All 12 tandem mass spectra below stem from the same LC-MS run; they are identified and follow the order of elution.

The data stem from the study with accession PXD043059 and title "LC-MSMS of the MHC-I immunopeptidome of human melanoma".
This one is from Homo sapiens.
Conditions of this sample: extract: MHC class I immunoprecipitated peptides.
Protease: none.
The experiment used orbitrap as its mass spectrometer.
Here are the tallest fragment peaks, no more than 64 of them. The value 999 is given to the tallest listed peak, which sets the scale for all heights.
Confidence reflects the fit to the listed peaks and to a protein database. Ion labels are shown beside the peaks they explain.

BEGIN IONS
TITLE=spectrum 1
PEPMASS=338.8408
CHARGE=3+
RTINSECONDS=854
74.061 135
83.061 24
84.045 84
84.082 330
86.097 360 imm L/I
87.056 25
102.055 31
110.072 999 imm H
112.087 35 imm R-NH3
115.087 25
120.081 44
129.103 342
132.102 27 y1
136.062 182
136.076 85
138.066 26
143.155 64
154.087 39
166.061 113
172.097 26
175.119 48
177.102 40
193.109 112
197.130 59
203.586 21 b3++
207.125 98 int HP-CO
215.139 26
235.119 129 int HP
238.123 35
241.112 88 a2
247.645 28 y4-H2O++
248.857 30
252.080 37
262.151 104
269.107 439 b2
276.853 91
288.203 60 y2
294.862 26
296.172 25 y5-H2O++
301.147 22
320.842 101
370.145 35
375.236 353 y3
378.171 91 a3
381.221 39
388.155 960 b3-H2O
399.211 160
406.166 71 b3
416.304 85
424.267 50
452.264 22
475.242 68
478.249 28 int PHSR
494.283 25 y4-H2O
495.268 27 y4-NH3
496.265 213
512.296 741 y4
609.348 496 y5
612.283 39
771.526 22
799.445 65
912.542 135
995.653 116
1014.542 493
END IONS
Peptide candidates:
- HMHPHSRL: 0.99
Bond coverage: 6 of 7
Species: Homo sapiens
Observed mass: 1013.501 Da
Order not shown by the fragments: H1-M2

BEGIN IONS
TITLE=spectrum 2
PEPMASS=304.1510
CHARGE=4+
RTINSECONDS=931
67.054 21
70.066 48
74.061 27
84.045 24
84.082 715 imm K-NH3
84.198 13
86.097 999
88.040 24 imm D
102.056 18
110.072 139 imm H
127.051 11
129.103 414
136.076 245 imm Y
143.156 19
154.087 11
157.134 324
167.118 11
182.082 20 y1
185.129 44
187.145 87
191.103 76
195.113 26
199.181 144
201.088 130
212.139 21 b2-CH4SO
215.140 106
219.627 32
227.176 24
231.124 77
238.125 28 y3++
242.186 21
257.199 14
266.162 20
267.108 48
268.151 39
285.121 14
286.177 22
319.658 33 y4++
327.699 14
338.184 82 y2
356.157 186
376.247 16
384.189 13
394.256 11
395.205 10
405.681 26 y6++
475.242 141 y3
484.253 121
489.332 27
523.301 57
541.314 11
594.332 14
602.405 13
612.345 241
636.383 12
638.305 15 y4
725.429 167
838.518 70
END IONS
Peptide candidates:
- KM[Oxidation]KGDYHRY: 0.90
Bond coverage: 5 of 8
Species: Homo sapiens
Observed mass: 1212.575 Da
Order not shown by the fragments: K1-K3, G4-D5

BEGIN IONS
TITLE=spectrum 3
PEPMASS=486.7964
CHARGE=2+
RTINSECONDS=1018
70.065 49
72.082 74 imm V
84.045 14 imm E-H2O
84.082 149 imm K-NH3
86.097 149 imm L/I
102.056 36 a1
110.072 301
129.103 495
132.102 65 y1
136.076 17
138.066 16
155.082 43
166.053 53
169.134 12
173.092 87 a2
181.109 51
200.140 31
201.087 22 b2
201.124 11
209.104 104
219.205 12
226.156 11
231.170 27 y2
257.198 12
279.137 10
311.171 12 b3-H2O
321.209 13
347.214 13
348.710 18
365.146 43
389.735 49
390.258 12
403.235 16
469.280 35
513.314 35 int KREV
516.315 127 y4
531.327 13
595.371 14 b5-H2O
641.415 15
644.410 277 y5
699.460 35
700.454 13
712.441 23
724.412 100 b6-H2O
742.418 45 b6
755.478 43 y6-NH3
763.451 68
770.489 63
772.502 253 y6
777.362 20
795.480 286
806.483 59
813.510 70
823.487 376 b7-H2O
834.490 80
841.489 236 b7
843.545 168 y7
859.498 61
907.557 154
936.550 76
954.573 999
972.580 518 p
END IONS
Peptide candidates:
- EAKKREVL: 0.99
Bond coverage: 6 of 7
Species: Homo sapiens
Observed mass: 971.578 Da
Order not shown by the fragments: R5-E6

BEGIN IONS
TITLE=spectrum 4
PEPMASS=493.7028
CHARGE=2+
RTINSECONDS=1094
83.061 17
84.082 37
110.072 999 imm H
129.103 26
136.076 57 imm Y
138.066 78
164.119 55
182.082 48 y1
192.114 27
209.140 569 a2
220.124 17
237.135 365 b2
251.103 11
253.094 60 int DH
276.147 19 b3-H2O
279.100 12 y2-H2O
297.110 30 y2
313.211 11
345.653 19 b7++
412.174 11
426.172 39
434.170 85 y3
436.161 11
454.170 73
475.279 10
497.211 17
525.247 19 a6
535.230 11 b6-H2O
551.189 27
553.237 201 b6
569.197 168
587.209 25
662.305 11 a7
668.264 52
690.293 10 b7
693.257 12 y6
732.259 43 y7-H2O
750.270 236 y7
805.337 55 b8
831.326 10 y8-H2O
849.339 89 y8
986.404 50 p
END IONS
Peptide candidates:
- HVGSGDHDY: 0.99
Bond coverage: 6 of 8
Species: Homo sapiens
Observed mass: 985.391 Da
Order not shown by the fragments: S4-D6

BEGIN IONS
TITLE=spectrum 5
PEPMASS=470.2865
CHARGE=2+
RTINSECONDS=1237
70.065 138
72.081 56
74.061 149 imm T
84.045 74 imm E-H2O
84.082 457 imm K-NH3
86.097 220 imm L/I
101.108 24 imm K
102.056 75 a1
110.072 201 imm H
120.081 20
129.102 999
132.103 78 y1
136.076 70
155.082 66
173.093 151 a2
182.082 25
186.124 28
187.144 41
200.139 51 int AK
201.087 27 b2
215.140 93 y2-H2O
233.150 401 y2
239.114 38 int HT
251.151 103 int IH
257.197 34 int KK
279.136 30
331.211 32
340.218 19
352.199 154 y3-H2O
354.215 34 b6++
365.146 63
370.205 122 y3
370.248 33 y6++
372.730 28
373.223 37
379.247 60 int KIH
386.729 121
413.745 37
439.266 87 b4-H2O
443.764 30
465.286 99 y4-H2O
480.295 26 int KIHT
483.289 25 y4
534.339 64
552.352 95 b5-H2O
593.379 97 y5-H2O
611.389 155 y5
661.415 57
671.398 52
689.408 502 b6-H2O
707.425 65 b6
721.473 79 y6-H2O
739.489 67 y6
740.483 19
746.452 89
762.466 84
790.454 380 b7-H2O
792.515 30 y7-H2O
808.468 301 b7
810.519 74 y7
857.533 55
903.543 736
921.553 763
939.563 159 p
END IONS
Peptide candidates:
- EAKKIHTL: 0.99
Bond coverage: 7 of 7
Species: Homo sapiens
Observed mass: 938.558 Da
Order not shown by the fragments: none

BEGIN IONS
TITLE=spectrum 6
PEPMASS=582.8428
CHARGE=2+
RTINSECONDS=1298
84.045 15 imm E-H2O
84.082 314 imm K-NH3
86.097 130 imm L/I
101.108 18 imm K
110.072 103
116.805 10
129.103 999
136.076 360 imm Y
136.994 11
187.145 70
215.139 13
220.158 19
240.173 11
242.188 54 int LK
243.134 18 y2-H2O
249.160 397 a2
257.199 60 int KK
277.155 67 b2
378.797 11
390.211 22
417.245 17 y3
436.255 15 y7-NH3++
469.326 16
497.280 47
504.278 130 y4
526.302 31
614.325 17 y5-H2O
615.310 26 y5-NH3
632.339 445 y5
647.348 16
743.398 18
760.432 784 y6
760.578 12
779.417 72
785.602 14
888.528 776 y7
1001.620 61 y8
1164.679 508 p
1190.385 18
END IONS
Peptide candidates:
- YLKKQSREL: 0.99
Bond coverage: 6 of 8
Species: Homo sapiens
Observed mass: 1163.671 Da
Order not shown by the fragments: R7-L9

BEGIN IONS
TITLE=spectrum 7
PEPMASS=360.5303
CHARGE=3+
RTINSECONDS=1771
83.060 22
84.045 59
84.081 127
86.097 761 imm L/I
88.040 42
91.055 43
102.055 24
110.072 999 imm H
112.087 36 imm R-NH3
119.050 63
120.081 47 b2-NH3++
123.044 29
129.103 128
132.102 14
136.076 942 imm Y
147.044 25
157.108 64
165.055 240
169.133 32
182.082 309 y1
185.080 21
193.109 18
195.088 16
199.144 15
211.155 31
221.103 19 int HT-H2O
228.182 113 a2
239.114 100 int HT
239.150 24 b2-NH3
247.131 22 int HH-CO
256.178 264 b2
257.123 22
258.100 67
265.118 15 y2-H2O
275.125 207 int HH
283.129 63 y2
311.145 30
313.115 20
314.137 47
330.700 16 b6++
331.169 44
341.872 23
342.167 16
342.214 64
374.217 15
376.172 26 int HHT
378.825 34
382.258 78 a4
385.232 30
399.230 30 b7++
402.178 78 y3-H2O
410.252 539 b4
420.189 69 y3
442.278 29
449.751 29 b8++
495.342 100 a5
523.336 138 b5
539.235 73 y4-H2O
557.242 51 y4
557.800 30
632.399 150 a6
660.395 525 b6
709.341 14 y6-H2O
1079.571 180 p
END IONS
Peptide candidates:
- RVPGLHHTY: 0.99
Bond coverage: 6 of 8
Species: Homo sapiens
Observed mass: 1078.569 Da
Order not shown by the fragments: R1-V2, P3-G4

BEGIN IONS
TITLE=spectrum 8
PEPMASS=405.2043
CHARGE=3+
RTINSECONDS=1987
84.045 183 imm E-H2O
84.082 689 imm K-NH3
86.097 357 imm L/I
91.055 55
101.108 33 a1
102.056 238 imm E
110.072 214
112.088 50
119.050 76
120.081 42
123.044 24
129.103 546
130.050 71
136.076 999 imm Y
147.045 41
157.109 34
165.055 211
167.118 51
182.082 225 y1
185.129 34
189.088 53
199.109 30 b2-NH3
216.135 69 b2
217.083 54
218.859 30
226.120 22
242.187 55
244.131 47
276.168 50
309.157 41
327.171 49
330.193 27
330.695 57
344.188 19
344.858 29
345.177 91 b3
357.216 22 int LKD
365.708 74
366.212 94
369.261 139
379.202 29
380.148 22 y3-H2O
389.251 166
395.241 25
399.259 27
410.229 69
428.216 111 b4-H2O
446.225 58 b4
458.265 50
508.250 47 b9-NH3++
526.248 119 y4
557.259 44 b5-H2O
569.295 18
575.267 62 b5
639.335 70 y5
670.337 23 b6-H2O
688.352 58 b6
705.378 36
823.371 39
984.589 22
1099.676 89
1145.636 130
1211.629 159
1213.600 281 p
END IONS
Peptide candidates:
- KSETELKDTY: 0.99
Bond coverage: 6 of 9
Species: Homo sapiens
Observed mass: 1212.591 Da
Order not shown by the fragments: K1-S2, K7-T9

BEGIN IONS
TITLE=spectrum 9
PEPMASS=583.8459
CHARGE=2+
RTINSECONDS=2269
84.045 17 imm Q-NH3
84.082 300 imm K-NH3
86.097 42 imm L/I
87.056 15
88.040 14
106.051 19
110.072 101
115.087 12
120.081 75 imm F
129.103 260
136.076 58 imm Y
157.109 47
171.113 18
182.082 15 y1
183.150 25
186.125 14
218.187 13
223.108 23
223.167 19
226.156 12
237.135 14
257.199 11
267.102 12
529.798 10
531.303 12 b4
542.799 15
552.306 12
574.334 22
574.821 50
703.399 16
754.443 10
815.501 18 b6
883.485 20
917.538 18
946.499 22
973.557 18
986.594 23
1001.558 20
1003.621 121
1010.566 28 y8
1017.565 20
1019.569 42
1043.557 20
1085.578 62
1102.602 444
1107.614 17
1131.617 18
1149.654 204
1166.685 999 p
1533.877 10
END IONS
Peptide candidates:
- RQFVKRIGY: 0.90
Bond coverage: 4 of 8
Species: Homo sapiens
Observed mass: 1165.677 Da
Order not shown by the fragments: Q2-V4, K5-R6, I7-G8

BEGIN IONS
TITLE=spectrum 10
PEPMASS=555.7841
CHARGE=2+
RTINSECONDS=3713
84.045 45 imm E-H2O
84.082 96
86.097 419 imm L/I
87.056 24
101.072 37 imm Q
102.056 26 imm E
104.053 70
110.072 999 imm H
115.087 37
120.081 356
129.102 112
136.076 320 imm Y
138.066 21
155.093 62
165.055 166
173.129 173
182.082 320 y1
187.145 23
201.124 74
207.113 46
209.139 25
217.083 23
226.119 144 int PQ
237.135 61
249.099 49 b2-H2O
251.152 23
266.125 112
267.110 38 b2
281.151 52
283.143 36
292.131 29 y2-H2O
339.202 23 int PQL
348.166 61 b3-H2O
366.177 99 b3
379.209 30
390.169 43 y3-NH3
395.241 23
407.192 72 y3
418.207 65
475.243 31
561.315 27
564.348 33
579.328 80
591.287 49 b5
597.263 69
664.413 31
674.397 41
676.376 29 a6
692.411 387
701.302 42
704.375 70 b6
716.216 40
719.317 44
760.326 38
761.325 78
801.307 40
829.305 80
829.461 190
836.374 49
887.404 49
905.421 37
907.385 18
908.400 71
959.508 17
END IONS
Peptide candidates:
- HEVPQLPQY: 0.98
Bond coverage: 5 of 8
Species: Homo sapiens
Observed mass: 1109.554 Da
Order not shown by the fragments: H1-E2, P4-Q5, P7-Q8
Probable second peptide in the scan: HQITVLHVY/2 at m/z 555.31, with b2 266.125, y2 281.151, b3 379.209, y3 418.207, b5 579.328, b6 692.411

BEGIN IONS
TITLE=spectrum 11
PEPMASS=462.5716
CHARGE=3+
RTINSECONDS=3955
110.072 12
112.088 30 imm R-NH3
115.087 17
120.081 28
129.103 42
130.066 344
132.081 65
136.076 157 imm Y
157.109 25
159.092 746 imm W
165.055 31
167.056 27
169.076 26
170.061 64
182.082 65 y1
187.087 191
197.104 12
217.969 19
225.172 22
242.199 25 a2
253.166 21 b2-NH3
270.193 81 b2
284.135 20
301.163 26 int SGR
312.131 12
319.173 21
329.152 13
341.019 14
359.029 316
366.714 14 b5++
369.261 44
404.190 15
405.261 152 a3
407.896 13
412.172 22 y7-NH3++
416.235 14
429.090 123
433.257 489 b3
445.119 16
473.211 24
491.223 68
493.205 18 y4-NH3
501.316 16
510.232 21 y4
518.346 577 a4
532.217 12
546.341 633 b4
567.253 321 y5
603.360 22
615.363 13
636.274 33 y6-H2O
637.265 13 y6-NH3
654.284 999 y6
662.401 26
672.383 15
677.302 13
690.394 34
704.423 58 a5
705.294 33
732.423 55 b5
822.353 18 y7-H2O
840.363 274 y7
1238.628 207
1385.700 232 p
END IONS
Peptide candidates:
- RLYIWSGRDGY: 0.99
Bond coverage: 7 of 10
Species: Homo sapiens
Observed mass: 1384.693 Da
Order not shown by the fragments: R1-L2, R8-G10

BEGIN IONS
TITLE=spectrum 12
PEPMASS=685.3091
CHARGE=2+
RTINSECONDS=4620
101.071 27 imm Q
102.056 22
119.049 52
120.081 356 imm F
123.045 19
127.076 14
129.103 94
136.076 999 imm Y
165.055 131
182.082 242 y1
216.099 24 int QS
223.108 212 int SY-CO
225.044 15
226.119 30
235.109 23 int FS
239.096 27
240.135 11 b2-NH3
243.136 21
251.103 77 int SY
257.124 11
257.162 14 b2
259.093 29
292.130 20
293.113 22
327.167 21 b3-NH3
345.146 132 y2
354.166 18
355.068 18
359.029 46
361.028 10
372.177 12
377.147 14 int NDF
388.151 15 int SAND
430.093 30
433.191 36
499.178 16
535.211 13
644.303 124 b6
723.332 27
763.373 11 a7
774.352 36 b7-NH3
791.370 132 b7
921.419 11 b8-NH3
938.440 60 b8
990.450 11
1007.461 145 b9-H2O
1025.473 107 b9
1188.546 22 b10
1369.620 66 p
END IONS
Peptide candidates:
- KQSANDFFSYY: 0.99
Bond coverage: 6 of 10
Species: Homo sapiens
Observed mass: 1368.604 Da
Order not shown by the fragments: K1-Q2, S3-D6